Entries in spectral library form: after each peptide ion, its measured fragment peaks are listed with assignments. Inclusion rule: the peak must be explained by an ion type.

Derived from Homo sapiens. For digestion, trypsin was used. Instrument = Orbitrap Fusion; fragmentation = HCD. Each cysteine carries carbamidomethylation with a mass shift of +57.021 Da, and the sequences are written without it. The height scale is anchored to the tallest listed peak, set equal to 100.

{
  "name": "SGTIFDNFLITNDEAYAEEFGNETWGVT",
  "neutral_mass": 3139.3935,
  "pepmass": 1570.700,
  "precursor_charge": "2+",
  "mz": [343.176, 345.157, 359.194, 444.224, 462.235, 506.262, 563.284, 621.290, 692.326, 735.334, 806.371, 863.389, 865.377, 882.400, 977.475, 978.464, 995.484, 1010.459, 1080.576, 1090.557, 1091.551, 1108.567, 1139.500, 1191.602, 1209.616, 1268.542, 1339.578, 1438.684, 1502.647, 1562.201, 1567.717, 1573.685, 1638.761, 1801.820],
  "intensity": [8, 4, 3, 10, 30, 8, 19, 6, 8, 7, 5, 31, 17, 20, 17, 20, 38, 33, 5, 31, 32, 100, 29, 6, 19, 22, 29, 5, 18, 7, 7, 4, 10, 10],
  "label": ["internal WGV", "internal TWG", "b4", "y4-H2O", "y4", "b5", "y5", "b6", "y6", "b7", "y7", "y8", "b8-NH3", "b8", "b9-H2O", "b9-NH3", "b9", "y9", "a10", "b10-H2O", "b10-NH3", "b10", "y10", "b11-H2O", "b11", "y11", "y12", "b13", "y13", "precursor-NH3^2", "b14", "y14", "b15", "b16"]
}
Confidence in the match: 99%